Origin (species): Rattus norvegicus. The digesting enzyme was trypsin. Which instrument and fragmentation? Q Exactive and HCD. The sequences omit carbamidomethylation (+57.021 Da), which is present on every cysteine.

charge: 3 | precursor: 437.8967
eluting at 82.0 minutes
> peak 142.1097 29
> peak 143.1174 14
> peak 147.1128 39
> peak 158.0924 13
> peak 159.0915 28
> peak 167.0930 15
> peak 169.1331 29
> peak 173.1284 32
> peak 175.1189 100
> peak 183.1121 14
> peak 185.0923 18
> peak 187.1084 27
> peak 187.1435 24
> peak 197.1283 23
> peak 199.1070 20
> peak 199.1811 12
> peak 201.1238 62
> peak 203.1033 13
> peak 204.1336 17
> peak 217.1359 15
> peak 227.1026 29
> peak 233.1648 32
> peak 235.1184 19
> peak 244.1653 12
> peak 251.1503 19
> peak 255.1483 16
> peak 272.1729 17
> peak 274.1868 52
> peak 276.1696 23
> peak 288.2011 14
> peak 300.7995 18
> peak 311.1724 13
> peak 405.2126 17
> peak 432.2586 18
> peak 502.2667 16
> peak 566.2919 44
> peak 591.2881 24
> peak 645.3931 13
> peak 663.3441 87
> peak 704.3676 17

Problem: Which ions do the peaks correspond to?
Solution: y1 +R 175.1189, y2 +V 274.1868, y4 +EY 566.2919, y5 +P 663.3441, b2 +FK 276.1696, b3 +E 405.2126, b4 +P 502.2667, y1-NH3 158.0924

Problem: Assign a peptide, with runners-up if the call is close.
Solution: FKEPFPEYVR, 0.99

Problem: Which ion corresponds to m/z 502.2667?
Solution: m/z 502.2667 is labelled b4, which refers to the first 4 residues (FKEP), charge 1+.

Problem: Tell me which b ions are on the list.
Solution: b2, b3 and b4.

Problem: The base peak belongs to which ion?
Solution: The peak at m/z 175.1189 belongs to y1, i.e. the last residue (R), charge 1+.

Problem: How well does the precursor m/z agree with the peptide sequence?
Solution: The deviation from the calculated m/z of 437.8959 is +1.8 ppm.